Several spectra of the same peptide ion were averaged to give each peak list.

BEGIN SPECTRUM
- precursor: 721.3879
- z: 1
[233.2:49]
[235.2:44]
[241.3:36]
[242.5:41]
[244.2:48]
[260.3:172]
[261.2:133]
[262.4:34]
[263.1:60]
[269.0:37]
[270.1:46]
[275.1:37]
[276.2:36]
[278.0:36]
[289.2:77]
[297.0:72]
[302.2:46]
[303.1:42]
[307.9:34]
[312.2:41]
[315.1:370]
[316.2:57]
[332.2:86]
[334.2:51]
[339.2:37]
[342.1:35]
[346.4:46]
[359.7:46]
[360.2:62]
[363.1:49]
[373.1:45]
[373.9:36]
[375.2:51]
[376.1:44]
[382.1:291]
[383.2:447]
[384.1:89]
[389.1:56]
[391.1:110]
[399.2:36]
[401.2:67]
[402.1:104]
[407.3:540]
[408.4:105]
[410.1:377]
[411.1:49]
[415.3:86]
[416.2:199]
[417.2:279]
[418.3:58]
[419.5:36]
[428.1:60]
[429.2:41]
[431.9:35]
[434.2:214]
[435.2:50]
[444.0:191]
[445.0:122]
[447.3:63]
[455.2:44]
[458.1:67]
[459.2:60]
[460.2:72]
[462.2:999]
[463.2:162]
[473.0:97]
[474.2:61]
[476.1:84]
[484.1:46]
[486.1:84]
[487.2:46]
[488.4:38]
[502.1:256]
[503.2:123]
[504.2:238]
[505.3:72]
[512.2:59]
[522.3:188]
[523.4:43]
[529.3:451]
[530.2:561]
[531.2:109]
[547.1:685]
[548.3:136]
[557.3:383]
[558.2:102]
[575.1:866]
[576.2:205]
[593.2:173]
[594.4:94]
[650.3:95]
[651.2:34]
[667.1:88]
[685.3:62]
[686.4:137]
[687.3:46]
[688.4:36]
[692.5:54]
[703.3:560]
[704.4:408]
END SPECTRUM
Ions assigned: 407.3: y3, 522.3: y4, 650.3: y6, 315.1: b4, 462.2: b5, 557.3: b6-H2O, 434.2: a5, 703.3: p-H2O, 408.4: y3 isotope, 463.2: b5 isotope, 523.4: y4 isotope, 558.2: b6-H2O isotope, 651.2: y6 isotope
Top candidate: AGADFIK
Estimated probability: 99%
Calculated mass: 720.3806 Da
Matched intensity: 27%
Taxon: Escherichia coli

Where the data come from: Taxon: Escherichia coli. Acquired with CID fragmentation. Fragment tolerance: 0.5 m/z.